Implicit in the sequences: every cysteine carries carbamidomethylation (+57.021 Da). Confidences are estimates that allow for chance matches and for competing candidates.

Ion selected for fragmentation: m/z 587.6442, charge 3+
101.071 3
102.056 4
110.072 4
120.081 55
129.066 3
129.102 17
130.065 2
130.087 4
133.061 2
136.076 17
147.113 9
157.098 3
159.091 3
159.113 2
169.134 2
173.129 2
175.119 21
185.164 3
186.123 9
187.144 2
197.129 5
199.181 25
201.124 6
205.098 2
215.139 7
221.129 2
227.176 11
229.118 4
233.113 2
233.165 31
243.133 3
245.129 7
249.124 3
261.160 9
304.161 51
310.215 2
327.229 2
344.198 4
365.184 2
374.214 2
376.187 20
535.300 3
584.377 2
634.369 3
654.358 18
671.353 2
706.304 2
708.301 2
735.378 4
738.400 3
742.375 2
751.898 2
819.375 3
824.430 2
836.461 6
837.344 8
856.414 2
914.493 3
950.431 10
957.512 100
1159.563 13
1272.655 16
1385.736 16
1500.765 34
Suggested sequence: LFDLLSDPATLRDER (very high, 99%)
PTMs: none | Elemental formula: C77H125N21O26 | Calculated mass: 1759.9105 Da | Backbone bonds with an ion: 7 of 14 | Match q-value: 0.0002 | Precursor neutral mass: 1759.911 Da | Residues the ladder does not order: L1-F2, S6-D7, P8-D13
Peak labels:
175.119: y1+
304.161: y2+
957.512: y8+
1159.563: y10+
1272.655: y11+
1385.736: y12+
1500.765: y13+
261.160: b2+
376.187: b3+
671.353: y5-NH3+
742.375: y13-NH3++
233.165: a2+
173.129: int. LS-CO
187.144: int. TL-CO
197.129: int. TL-H2O
199.181: int. LL-CO
201.124: int. LS
215.139: int. TL
227.176: int. LL
229.118: int. DL
654.358: int. PATLRD
102.056: imm. E
120.081: imm. F

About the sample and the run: The sample was prepared from Trypanosoma brucei. The digestion used trypsin. For these measurements the instrument was Q Exactive. Fragment m/z values are singly charged equivalents where a charge could be assigned, and as recorded otherwise.